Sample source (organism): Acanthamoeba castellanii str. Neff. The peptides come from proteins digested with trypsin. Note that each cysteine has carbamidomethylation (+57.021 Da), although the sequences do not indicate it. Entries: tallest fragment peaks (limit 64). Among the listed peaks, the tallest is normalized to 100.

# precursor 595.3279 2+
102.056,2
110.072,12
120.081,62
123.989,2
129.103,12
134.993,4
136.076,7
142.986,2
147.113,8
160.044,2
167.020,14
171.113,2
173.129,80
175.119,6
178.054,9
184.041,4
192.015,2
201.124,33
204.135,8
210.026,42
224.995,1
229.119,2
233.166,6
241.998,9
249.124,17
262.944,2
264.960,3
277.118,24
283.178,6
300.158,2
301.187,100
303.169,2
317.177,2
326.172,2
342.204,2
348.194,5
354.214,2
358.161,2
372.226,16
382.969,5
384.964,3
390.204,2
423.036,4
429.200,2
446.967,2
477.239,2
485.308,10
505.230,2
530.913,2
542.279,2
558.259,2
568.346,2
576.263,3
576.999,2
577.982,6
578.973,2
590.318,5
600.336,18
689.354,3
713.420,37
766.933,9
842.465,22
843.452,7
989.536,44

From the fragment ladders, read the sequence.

With m/z 595.3279 and charge 2+, the precursor has a neutral mass of 1188.641 Da.

y ladder from the C-terminus, baseline water + proton = 19.018:
y1 147.113: +128.095 = K
y2 204.135: +57.022 = G
y3 301.187: +97.052 = P
y4 372.226: +71.039 = A
y5 485.308: +113.082 = L/I
y6 600.336: +115.028 = D
y7 713.420: +113.084 = L/I
y8 842.465: +129.045 = E
y9 989.536: +147.071 = F
Last y -> MH+ (whole peptide): 200.11 = a gap that fits L/I + S, or T + V (order open)

Here is the b series, read from the N-terminus and starting from a proton (1.007):
b2 201.124: +200.117 = a gap that fits L/I + S, or T + V (order open)
b3 348.194: +147.070 = F
b4 477.239: +129.045 = E
b5 590.318: +113.079 = L/I

The steps fix [gap 200.117]FELDLAPGK, where a mass stands for residues that they leave open. Mass does not tell L from I, so L stands for either.

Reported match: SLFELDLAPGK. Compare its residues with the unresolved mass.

- SL: calculated 200.116, observed 200.117
The peptide's calculated mass is 1188.639 Da.

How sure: confident, 99%
Fragment assignments: 147.11 (y(1) +K); 204.14 (y(2) +G); 301.19 (y(3) +P); 372.23 (y(4) +A); 485.31 (y(5) +L); 600.34 (y(6) +D); 713.42 (y(7) +L); 842.47 (y(8) +E); 989.54 (y(9) +F); 201.12 (b(2) +SL); 348.19 (b(3) +F); 477.24 (b(4) +E); 590.32 (b(5) +L); 129.10 (y(1)-H2O); 283.18 (y(3)-H2O); 354.21 (y(4)-H2O); 173.13 (a(2)); 229.12 (internal LD); 249.12 (internal FE-CO); 277.12 (internal FE); 300.16 (internal DLA); 342.20 (internal LDL); 358.16 (internal ELD); 390.20 (internal LFE); 505.23 (internal FELD); 102.06 (Imm-E); 120.08 (Imm-F)